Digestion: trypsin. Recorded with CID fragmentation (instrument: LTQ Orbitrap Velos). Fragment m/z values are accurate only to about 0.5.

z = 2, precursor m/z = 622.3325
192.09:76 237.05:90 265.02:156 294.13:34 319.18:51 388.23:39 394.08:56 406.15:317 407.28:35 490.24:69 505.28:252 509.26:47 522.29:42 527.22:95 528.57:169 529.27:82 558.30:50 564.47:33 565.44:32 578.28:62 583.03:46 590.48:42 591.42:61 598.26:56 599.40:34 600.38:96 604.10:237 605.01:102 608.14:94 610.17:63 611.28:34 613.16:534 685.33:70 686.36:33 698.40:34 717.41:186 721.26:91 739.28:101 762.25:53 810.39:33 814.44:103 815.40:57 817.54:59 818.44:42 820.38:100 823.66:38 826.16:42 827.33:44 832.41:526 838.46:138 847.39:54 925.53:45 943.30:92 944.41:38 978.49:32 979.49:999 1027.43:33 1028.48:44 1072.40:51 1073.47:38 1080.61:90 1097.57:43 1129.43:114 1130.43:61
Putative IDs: {"YTFDVLVSATK": "almost certain, 99%"}
Modifications: none; Calculated monoisotopic mass: 1242.6496 Da; Backbone bonds with an ion: 8 of 10; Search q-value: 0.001
Fragment annotation:
319.18: y3
406.15: y4
505.28: y5
717.41: y7
832.41: y8
979.49: y9
490.24: y9^2
1080.61: y10
265.02: b2
527.22: b4
739.28: b6
838.46: b7
925.53: b8
1097.57: b10
388.23: y4-H2O
600.38: y6-H2O
814.44: y8-H2O
394.08: b3-H2O
509.26: b4-H2O
608.14: b5-H2O
721.26: b6-H2O
820.38: b7-H2O
978.49: b9-H2O
237.05: a2
598.26: a5
810.39: a7
613.16: p-H2O^2
407.28: y4 13C